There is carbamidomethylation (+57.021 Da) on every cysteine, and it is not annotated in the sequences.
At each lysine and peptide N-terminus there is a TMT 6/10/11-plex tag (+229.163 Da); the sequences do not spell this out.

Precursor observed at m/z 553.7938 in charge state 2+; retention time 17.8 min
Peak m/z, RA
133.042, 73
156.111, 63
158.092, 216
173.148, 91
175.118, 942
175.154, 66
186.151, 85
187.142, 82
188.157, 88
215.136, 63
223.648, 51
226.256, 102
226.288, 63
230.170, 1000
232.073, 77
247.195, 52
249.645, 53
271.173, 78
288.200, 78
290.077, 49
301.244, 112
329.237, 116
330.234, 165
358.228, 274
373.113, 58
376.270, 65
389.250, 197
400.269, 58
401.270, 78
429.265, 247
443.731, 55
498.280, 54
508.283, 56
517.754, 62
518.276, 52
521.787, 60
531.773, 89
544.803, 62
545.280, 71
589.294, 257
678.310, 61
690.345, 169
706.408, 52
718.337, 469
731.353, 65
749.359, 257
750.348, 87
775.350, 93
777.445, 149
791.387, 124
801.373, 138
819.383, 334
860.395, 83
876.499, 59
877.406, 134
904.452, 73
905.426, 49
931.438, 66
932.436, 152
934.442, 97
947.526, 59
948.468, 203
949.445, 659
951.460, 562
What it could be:
1) QACETLR | very strong, 99%
Elemental formula: C42[13C]4H80N13[15N]O15S | Calculated monoisotopic mass: 1105.5753 Da | From protein: Peroxisomal targeting signal 1 receptor (PEX5, P50542) | Protein's organism: Homo sapiens | Precursor neutral mass: 1105.573 Da | Residues the ladder does not order: none
Annotation:
133.04 imm C(cam)
158.09 y1-17
175.12 y1
230.17 intact tag
271.17 y2-17
288.20 y2
330.23 a1
358.23 b1
389.25 y3
401.27 a2
429.27 b2
545.28 parent-17^2
589.29 b3
690.35 a4
718.34 b4
731.35 y6-18
749.36 y6
791.39 a5
801.37 b5-18
819.38 b5

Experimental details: The sample was prepared from Homo sapiens. Sample details: strain: SaOS-2; material: osteosarcoma cells; tmt mix: MST4 overexpression and empty vector control, three replicates each. Proteolysis: trypsin. MS/MS on Orbitrap Fusion, fragmentation by HCD.